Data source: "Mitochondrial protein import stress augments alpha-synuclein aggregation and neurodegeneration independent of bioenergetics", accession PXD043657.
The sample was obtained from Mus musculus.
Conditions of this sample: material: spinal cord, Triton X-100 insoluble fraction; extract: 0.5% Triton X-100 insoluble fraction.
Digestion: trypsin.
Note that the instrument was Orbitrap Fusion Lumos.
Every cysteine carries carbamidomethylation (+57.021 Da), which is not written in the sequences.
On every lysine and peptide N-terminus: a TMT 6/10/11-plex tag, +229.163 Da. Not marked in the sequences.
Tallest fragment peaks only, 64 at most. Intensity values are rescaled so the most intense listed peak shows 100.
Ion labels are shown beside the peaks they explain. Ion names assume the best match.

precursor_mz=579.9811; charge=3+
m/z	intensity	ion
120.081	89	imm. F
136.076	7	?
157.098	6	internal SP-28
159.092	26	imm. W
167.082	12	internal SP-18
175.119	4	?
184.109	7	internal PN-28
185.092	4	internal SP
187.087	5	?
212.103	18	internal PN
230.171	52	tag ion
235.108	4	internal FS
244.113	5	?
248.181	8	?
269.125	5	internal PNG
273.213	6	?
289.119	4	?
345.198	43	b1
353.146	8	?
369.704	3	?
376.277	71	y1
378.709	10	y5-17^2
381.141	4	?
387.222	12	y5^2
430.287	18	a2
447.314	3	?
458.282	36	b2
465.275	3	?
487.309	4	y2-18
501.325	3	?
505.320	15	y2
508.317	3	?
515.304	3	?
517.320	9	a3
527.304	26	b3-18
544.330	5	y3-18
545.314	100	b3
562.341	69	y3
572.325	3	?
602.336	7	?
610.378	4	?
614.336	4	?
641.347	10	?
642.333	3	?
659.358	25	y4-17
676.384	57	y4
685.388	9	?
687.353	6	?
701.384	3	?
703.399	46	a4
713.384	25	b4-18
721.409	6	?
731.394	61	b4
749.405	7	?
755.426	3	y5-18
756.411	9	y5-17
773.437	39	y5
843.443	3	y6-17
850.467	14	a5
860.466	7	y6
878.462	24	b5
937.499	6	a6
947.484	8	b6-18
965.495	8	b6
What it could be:
  DISWFSPNGEK (very high, 99%)
Elemental formula: C74[13C]8H122N16[15N]2O23 | Monoisotopic mass: 1736.9139 Da | Error: +4.3 ppm | Explained intensity: 88% | Backbone bonds with an ion: 10 of 10 | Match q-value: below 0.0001 | From protein: Neural cell adhesion molecule 1 (Ncam1, P13595)